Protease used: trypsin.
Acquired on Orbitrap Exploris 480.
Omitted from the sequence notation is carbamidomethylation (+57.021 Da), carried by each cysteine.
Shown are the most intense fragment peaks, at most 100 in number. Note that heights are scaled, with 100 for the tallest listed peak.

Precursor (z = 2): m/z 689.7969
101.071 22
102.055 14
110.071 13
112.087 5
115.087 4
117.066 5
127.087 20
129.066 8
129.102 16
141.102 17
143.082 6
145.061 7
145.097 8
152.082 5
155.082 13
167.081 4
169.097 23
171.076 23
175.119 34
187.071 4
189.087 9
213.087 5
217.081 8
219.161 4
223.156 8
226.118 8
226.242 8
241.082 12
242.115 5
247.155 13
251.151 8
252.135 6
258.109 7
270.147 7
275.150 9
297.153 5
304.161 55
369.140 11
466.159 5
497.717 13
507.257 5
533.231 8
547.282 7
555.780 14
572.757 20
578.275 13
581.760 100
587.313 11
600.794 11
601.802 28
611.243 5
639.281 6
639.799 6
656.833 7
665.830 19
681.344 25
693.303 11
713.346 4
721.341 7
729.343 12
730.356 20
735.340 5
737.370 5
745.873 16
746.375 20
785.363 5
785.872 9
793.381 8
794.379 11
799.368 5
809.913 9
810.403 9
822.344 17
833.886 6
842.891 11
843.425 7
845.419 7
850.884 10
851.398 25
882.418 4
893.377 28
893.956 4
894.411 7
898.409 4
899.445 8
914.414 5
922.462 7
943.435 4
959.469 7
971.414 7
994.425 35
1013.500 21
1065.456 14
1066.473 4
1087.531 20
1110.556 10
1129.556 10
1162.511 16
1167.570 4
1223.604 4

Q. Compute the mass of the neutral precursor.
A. 1377.579 Da; that is (m/z − 1.00728) times 2.

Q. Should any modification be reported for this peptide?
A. No modifications to list.

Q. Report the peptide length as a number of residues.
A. Residues: 12.

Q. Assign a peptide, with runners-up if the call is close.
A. TDPATAEDKCDR (0.99)

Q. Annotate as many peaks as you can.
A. 102.055 -> imm. E, 112.087 -> imm. R-NH3, 175.119 -> y1+, 189.087 -> a2+, 217.081 -> b2+, 252.135 -> int. PAT-H2O, 270.147 -> int. PAT, 497.717 -> y8++, 533.231 -> y9++, 572.757 -> y10-H2O++, 578.275 -> y4+, 581.760 -> y10++, 639.281 -> y11++, 693.303 -> y5+, 822.344 -> y6+, 893.377 -> y7+, 994.425 -> y8+, 1065.456 -> y9+, 1162.511 -> y10+

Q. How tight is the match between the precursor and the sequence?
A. The m/z calculates to 689.7988, so the error is -2.8 ppm.